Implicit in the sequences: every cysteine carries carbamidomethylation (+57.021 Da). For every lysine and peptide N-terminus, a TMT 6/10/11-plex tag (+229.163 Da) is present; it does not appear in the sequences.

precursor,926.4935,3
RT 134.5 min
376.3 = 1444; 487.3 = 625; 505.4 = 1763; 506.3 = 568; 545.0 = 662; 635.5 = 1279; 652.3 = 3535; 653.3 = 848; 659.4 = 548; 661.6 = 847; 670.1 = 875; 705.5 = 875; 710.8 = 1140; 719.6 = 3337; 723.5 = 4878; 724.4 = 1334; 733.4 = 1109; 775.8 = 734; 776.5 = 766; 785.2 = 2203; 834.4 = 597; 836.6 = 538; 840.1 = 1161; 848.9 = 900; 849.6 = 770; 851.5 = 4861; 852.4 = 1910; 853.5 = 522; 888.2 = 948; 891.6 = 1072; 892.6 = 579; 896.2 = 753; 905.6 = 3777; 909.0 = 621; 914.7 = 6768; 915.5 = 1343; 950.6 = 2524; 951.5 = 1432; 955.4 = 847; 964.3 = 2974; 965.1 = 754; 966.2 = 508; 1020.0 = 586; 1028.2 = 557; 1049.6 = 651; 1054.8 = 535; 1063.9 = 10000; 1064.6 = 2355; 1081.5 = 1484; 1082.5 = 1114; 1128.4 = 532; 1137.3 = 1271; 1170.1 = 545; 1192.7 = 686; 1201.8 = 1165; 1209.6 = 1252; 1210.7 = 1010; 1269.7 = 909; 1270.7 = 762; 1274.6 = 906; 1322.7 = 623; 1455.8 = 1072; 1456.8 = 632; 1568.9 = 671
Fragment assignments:
376.3  y1
505.4  y2
652.3  y3
723.5  y4
851.5  y5
950.6  y6
1081.5  y7
1209.6  y8
1322.7  y9
836.6  y12^2
733.4  b4
891.6  b6
1049.6  b8
1269.7  b10
635.5  b10^2
1455.8  b12
1568.9  b13
785.2  b13^2
848.9  b14^2
914.7  b15^2
964.3  b16^2
1028.2  b17^2
1063.9  b18^2
1137.3  b19^2
1201.8  b20^2
487.3  y2-H2O
834.4  y5-NH3
1064.6  y7-NH3
670.1  b11-H2O^2
719.6  b12-H2O^2
840.1  b14-H2O^2
905.6  b15-H2O^2
1054.8  b18-H2O^2
705.5  a4 or y4-H2O
653.3  y3 M+1
724.4  y4 M+1
852.4  y5 M+1
892.6  b6 M+1
951.5  y6 M+1
1082.5  y7 M+1
1210.7  y8 M+1
1270.7  b10 M+1
1456.8  b12 M+1
Best hit: IYNLGTGTGYSVLQMVQAM[Oxidation]EK, very high, 99%
Molecular formula: C117[13C]8H203N27[15N]2O37S2; Calculated mass: 2776.4545 Da; Precursor mass error: +1.5 ppm; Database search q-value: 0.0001; Organism: Homo sapiens; Precursor neutral mass: 2776.459 Da

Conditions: The sample was obtained from Homo sapiens. The sample: fraction: 5. Proteolysis was carried out with trypsin. Peptides were fragmented with CID and the spectra were recorded on Orbitrap Fusion Lumos. Fragments were measured at unit resolution, so match them within 0.5 m/z.